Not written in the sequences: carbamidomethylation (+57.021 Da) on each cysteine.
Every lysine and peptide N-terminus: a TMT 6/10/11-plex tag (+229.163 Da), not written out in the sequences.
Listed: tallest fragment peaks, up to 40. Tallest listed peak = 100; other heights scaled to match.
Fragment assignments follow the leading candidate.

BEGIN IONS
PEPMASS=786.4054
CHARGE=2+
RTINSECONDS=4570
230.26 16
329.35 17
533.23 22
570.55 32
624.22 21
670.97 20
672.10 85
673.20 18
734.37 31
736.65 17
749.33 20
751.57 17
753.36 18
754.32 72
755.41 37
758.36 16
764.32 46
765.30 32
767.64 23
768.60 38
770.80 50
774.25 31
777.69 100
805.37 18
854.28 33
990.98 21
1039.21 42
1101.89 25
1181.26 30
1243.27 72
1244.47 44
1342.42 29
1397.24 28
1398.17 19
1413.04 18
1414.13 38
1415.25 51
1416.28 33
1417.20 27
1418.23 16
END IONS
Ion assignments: 1039.21 -> y9; 1243.27 -> y11 +GF; 533.23 -> b3 +VGF; 734.37 -> b5 +SN; 805.37 -> b6 +A; 1181.26 -> b9 +TFQ; 1397.24 -> b11 +SE; 1398.17 -> b11 isotope
Possible identities:
#1 VGFSNATFQSER (prob. 99%)
Chemical formula: C66[13C]4H107N18[15N]O22 | Explained intensity: 20% | Bonds covered: 6 of 11 | Measured neutral mass: 1570.796 Da | Specificity: one end was not made by the enzyme

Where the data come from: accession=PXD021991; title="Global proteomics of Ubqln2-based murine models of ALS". Species listed for the study: Homo sapiens and Mus musculus. Experimental condition: material: hippocampus; tmt channels: Ubqln2 knockout and wild type littermates mixed; method: TMT10-plex SPS-MS3, Orbitrap Fusion; fraction: 9. Cleavage enzyme: trypsin. Peptides were fragmented with CID. MS2 resolution: low (0.5 m/z tolerance).